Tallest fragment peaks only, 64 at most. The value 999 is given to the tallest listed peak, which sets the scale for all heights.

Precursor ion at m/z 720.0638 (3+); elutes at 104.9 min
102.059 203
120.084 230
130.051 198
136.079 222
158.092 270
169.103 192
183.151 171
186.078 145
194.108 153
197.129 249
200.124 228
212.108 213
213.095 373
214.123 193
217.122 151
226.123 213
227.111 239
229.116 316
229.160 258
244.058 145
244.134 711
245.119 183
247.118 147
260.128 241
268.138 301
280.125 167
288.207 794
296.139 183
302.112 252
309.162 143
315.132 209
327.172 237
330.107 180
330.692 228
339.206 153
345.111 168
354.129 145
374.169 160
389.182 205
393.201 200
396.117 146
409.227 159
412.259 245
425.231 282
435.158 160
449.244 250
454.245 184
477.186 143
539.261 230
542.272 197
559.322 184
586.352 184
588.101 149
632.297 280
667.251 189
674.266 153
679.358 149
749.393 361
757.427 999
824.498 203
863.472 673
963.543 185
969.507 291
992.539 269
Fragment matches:
288.207	y2 +LR
330.692	y5(2+) +KED
757.427	y6 +P
969.507	y8 +PD
542.272	y9(2+) +N
339.206	b4
863.472	b8
992.539	b18(2+)
158.092	y1-17
183.151	a2
226.123	PAG internal
327.172	PAGT internal
102.059	E immonium
120.084	F immonium
136.079	Y immonium
Shortlist:
1) IPAGTIFYLVNPDPKEDLR, fairly confident
Modified residues: none
Formula: C100H156N24O29
Calculated monoisotopic mass: 2157.1470 Da
Error: +10.4 ppm
Explained intensity: 33%
Cleavages seen: 8 of 18
Measured neutral mass: 2157.170 Da
Order not shown by the fragments: I1-G4, T5-Y8, L9-V10, P12-D13, K15-D17

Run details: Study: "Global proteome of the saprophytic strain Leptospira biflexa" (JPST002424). Conditions of this sample: organism: Leptospira biflexa; strain: serovar Patoc strain Patoc 1 (Paris); fraction: gel section 11. The digestion used trypsin. Instrument for these spectra: Q Exactive.